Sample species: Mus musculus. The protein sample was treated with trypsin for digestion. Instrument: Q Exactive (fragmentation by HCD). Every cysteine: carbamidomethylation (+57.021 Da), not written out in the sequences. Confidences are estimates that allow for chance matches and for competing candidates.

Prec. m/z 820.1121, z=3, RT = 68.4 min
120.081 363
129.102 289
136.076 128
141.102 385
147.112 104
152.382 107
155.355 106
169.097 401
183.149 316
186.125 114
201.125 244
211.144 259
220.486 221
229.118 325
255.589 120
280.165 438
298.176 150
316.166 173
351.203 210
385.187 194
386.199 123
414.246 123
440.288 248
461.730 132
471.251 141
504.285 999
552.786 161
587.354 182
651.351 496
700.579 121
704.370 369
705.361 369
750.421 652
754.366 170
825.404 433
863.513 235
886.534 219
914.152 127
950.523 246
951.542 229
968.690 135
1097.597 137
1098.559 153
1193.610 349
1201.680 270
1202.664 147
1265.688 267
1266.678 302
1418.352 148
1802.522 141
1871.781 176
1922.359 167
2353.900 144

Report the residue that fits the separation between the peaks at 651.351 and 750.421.
A gap of 99.070 fits valine (V), residue mass 99.068.

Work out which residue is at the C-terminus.
K (lysine).

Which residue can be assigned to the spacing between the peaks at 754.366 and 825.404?
Gap: 71.038 | Match: alanine (A) | Residue mass: 71.037

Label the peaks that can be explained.
ion	m/z
F immonium	120.081
a2	129.102
y1	147.112
int(PLS-H2O)	280.165
int(PLS)	298.176
int(PAF)	316.166
b10++	461.730
b5	471.251
y4	504.285
b12-H2O++	552.786
y5-CH4SO	587.354
y5	651.351
y6	750.421
b8	754.366
b9	825.404
y7	863.513
y8-CH4SO	886.534
y8	950.523
y9	1097.597
b13	1193.610
y11	1265.688

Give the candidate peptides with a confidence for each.
VGKGEPDAAPLSAPAFSLVFPM(ox)LK, 90%